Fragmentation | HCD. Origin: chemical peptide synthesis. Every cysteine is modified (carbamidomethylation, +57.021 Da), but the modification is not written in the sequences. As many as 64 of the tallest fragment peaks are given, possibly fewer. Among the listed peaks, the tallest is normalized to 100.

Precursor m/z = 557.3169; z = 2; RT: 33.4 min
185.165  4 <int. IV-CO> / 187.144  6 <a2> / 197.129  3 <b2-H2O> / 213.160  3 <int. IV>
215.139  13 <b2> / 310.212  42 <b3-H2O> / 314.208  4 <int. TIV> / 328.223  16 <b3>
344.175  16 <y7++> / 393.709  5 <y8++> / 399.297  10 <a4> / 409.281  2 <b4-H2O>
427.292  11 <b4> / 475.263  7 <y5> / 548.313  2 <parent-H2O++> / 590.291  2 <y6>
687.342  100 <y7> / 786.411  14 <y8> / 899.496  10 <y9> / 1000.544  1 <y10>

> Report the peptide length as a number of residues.
Its length is 11 residues.

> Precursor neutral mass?
Computed: 1112.619 Da. Method: (m/z − 1.00728) × 2.

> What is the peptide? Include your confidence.
LTIVPDGGVSR (0.99)

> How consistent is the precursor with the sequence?
Calculated m/z 557.3168 implies an error of +0.2 ppm.

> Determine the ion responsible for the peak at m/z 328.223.
The peak at m/z 328.223 is the ion b3, which here means the first 3 residues (LTI), charge 1+.